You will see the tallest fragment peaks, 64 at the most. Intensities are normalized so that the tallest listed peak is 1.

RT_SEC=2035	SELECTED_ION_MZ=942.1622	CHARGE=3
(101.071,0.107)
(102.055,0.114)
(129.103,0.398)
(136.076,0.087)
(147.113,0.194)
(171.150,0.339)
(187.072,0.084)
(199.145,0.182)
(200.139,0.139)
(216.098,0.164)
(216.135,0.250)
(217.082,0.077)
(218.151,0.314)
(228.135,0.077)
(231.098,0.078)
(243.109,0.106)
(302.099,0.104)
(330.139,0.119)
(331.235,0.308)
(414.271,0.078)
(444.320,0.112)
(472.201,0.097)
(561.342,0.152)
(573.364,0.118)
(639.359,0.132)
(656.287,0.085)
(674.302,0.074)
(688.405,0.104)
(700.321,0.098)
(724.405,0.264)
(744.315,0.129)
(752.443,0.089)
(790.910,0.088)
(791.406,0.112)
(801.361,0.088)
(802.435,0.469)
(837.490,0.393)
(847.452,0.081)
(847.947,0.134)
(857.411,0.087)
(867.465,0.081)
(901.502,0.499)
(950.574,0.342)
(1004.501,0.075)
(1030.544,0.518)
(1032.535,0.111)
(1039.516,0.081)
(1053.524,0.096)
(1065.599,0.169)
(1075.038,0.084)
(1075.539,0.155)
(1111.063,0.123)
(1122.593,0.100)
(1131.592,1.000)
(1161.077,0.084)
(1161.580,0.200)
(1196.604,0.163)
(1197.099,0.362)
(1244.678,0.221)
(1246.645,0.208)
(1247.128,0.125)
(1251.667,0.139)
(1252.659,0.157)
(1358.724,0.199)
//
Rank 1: VVSKFYIIDGESQNLTEVNDEIIAK - 0.99
Modifications: none | Chemical formula: C126H202N30O43 | Theoretical neutral mass: 2823.4542 Da | Share of listed intensity explained: 74% | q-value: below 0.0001 | Source protein: Threonine--tRNA ligase (thrS, Q6M057) | Taxon: Methanococcus maripaludis
Labelled peaks:
1131.592: y10
1030.544: y9
901.502: y8
802.435: y7
129.103: y1-H2O
837.490: b7
1197.099: y21-H2O(2+)
950.574: b8
171.150: a2
218.151: y2
331.235: y3
724.405: b6
216.135: internal SK
1244.678: y11
1358.724: y12
147.113: y1
199.145: b2
1065.599: b9
216.098: internal SQ
561.342: b5
200.139: y2-H2O
1251.667: b11
847.947: b15(2+) M+1
573.364: y5
102.055: E immonium
791.406: b14(2+) M+1
444.320: y4
101.071: Q immonium
243.109: internal QN
302.099: internal DGE
790.910: b14(2+)
136.076: Y immonium
187.072: internal GE
847.452: b15(2+)
231.098: internal TE
414.271: b4
228.135: internal NL
217.082: internal ES

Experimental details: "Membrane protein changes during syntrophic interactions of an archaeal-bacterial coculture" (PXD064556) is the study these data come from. Species listed for the study: Nitratidesulfovibrio vulgaris str. Hildenborough and Methanococcus maripaludis S2. The protease used was trypsin. The instrument was Orbitrap Exploris 480, and the fragmentation method was HCD.